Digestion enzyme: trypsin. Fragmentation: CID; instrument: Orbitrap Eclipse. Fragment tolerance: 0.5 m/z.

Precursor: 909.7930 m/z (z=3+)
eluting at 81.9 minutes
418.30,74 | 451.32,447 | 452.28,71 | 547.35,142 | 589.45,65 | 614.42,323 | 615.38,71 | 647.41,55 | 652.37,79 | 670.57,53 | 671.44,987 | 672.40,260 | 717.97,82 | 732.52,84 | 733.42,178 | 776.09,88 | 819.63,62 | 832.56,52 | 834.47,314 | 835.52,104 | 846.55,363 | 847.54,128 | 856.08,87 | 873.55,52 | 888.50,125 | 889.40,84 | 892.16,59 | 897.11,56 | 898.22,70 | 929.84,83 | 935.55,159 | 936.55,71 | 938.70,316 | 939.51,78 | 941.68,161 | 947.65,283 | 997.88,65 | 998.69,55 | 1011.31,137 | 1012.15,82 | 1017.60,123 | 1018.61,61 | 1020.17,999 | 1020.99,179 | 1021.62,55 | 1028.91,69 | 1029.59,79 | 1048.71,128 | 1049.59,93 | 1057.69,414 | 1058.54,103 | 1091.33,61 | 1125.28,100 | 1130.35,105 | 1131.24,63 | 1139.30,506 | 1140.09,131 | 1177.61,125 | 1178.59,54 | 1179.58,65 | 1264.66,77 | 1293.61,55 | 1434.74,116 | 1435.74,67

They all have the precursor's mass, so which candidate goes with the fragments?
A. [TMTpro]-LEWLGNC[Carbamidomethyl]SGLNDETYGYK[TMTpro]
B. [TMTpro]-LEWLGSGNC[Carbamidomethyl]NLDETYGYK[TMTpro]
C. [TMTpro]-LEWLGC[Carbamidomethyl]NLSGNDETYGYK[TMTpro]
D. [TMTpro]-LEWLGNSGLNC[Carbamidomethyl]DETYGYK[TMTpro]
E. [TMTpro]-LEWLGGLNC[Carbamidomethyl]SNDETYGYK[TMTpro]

Choose A, [TMTpro]-LEWLGNC[Carbamidomethyl]SGLNDETYGYK[TMTpro]. The number of matched b and y ions is 22 for A, 14 for B, 19 for C, 16 for D and 16 for E.

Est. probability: 99%
Peaks accounted for:
- b1, 418.30
- y1, 451.32
- y1 isotope, 452.28
- b2, 547.35
- y2, 614.42
- y2 isotope, 615.38
- y8^2+, 647.41
- b9-H2O^2+, 652.37
- y3, 671.44
- y3 isotope, 672.40
- b10^2+, 717.97
- y10^2+, 732.52
- b3, 733.42
- y11^2+, 776.09
- b12^2+, 832.56
- y4, 834.47
- y4 isotope, 835.52
- b4, 846.55
- b4 isotope, 847.54
- y12^2+, 856.08
- b13^2+, 897.11
- y5, 935.55
- y5 isotope, 936.55
- b14-H2O^2+, 938.70
- y14^2+, 941.68
- b14^2+, 947.65
- y15^2+, 997.88
- b6, 1017.60
- b6 isotope, 1018.61
- b15-H2O^2+, 1020.17
- b15^2+, 1028.91
- b16-H2O^2+, 1048.71
- b16^2+, 1057.69
- b17^2+, 1139.30
- b7, 1177.61
- b7 isotope, 1178.59
- y7, 1179.58
- b8, 1264.66
- y8, 1293.61
- b10, 1434.74
- b10 isotope, 1435.74